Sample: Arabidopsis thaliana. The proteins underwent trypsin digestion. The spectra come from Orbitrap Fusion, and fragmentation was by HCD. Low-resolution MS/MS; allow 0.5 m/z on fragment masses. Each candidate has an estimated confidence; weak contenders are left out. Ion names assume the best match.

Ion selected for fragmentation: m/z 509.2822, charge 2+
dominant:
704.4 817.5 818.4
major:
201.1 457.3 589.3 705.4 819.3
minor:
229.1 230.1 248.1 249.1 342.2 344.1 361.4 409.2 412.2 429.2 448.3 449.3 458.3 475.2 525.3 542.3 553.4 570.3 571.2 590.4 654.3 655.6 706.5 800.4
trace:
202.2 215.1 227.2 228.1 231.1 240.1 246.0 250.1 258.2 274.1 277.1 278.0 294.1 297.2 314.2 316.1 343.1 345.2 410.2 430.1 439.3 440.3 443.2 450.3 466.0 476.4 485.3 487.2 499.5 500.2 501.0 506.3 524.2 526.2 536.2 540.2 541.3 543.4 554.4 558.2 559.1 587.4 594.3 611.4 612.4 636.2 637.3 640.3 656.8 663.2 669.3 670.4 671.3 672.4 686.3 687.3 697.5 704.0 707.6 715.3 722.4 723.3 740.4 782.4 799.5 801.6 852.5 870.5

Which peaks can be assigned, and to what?
y2+ +TK 248.1
y4+ +NI 475.2
y5+ +N 589.3
y6+ +D 704.4
y7+ +L 817.5
b2+ +SL 201.1
b3+ +L 314.2
b4+ +D 429.2
y4-H2O+ 457.3
y4-H2O++ 229.1
y6-H2O+ 686.3
y6-NH3+ 687.3
y7-NH3+ 800.4
b5-H2O+ 525.3
b6-NH3+ 640.3
b4+ isotope 430.1
y4+ isotope 476.4
y5+ isotope 590.4
y6+ isotope 705.4
y7+ isotope 818.4

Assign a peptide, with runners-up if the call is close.
SLLDNNITK [confident, 99%]

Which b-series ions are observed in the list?
b2, b3 and b4.